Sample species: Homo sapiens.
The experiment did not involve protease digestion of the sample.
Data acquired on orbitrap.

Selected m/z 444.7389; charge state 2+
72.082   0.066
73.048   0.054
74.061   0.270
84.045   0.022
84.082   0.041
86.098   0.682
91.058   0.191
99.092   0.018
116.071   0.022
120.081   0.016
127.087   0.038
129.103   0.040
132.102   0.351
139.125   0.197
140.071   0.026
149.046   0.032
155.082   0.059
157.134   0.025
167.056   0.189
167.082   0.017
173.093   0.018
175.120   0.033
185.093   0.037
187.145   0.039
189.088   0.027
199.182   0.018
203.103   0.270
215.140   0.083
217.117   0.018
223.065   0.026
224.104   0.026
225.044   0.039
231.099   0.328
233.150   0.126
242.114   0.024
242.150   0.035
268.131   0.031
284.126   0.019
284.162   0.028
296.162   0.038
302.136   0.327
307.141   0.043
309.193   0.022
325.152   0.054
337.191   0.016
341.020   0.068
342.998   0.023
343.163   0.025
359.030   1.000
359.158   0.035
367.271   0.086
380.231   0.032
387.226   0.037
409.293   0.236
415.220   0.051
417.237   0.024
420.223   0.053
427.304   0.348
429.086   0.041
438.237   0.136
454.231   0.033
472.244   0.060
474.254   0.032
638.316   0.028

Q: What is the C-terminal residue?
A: Leucine or isoleucine, symbol L/I.

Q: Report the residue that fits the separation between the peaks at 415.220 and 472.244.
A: The difference is 57.024, which corresponds to glycine (G), residue mass 57.021.

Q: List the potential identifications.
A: TEAIGPSTI (0.99)

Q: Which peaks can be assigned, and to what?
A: {"y1": 132.10, "y2": 233.15, "y4": 417.24, "y5": 474.25, "b2": 231.10, "b3": 302.14, "b4": 415.22, "b5": 472.24, "y2-H2O": 215.14, "b3-H2O": 284.13, "b5-H2O": 454.23, "b7-H2O": 638.32, "a1": 74.06, "a2": 203.10, "a4": 387.23, "int GP-CO": 127.09, "int GP": 155.08, "int PS-H2O": 167.08, "int PS": 185.09, "int ST": 189.09, "int GPS-H2O": 224.10, "int GPS": 242.11, "int AIG": 242.15, "int GPST": 343.16, "E-H2O immonium": 84.05, "L/I immonium": 86.10}